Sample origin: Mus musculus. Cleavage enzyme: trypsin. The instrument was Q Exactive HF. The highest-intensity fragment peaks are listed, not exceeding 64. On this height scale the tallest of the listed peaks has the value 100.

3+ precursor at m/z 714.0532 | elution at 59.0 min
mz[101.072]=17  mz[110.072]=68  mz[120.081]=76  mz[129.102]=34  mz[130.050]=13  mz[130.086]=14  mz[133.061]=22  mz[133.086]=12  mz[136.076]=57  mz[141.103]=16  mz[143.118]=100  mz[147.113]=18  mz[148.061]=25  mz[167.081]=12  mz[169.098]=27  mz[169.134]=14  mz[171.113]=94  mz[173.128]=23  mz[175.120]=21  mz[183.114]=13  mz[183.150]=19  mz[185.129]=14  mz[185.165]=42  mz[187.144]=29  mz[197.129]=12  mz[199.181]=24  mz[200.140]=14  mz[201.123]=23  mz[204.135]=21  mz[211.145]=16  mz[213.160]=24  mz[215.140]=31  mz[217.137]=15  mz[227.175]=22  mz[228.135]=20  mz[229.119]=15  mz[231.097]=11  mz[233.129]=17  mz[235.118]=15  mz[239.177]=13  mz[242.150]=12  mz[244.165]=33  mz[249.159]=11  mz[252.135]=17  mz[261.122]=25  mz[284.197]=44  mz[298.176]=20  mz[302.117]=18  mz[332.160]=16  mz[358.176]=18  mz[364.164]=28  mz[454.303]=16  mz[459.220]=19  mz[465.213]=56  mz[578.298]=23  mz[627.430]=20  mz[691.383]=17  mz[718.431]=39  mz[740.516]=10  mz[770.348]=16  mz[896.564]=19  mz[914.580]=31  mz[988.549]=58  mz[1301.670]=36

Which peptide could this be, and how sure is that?
AVLVATFHPTDPSLLITC(cam)GK
Match confidence: 0.99
Other candidates: none found

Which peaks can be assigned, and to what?
y1 at 147.113; y2 at 204.135; y3 at 364.164; y4 at 465.213; y5 at 578.298; y6 at 691.383; y9 at 988.549; y12 at 1301.670; b2 at 171.113; b3 at 284.197; b5 at 454.303; y1-H2O at 129.102; y1-NH3 at 130.086; a2 at 143.118; PSL internal at 298.176; imm. H at 110.072; imm. F at 120.081